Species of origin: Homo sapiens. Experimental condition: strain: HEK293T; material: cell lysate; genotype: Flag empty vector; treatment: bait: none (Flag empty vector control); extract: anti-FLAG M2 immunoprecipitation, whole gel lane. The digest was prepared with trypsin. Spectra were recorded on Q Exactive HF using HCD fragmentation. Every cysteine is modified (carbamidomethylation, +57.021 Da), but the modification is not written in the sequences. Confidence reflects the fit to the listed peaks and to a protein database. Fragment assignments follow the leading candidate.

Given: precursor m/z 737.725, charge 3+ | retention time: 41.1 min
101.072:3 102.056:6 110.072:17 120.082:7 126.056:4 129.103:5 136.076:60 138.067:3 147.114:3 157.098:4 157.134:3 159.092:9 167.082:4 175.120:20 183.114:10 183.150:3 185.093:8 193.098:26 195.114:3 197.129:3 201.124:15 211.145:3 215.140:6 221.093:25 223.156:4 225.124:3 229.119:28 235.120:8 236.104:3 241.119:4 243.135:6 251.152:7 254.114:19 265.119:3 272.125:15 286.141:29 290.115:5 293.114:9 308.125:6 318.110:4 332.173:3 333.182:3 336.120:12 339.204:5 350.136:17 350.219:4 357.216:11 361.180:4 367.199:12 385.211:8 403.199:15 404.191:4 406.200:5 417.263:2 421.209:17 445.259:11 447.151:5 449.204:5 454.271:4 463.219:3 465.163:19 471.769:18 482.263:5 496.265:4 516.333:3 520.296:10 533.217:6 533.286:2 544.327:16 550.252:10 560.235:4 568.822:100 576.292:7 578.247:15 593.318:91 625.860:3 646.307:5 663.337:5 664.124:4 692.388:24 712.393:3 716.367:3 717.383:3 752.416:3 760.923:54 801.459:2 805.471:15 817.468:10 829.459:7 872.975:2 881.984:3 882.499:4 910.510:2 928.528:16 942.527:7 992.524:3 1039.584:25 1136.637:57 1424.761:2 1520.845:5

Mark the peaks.
102.056 imm(E) | 110.072 imm(H) | 136.076 imm(Y) | 157.098 PS-CO internal | 167.082 PS-H2O internal | 175.120 y1+ | 183.150 LP-CO internal | 185.093 PS internal | 193.098 GY-CO internal | 195.114 PP internal | 197.129 VP internal | 201.124 a2+ | 211.145 LP internal | 215.140 EL-CO internal | 221.093 GY internal | 223.156 HL-CO internal | 225.124 EL-H2O internal | 229.119 b2+ | 235.120 PH internal | 243.135 EL internal | 251.152 HL internal | 254.114 PSS-H2O internal | 265.119 YE-CO internal | 272.125 PSS internal | 286.141 b3+ | 293.114 YE internal | 332.173 PPH internal | 336.120 DGY internal | 350.136 GYE internal | 350.219 HLV internal | 385.211 LPSS internal | 406.200 YEL internal | 421.209 a4+ | 445.259 LPPH internal | 449.204 b4+ | 463.219 GYEL internal | 465.163 DGYE internal | 471.769 y8++ | 482.263 PSSLP internal | 496.265 y4+ | 520.296 y9++ | 544.327 PPHLV internal | 550.252 a5+ | 560.235 b5-H2O+ | 568.822 y10++ | 576.292 y5-NH3+ | 578.247 b5+ | 593.318 y5+ | 692.388 y6+ | 712.393 y13++ | 752.416 y14-NH3++ | 760.923 y14++ | 805.471 y7+ | 817.468 y15++ | 872.975 y16-H2O++ | 881.984 y16++ | 942.527 y8+ | 1039.584 y9+ | 1136.637 y10+ | 1520.845 y14+

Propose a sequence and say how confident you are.
LDGYELPSSLPPHLVPPSHR (99%)

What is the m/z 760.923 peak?
m/z 760.923 is due to y14++, that is, the last 14 residues (PSSLPPHLVPPSHR), charge 2+.

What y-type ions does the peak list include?
y1, y4, y5, y6, y7, y8, y9, y10, y13, y14, y15 and y16.

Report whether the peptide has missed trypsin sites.
Count: 0.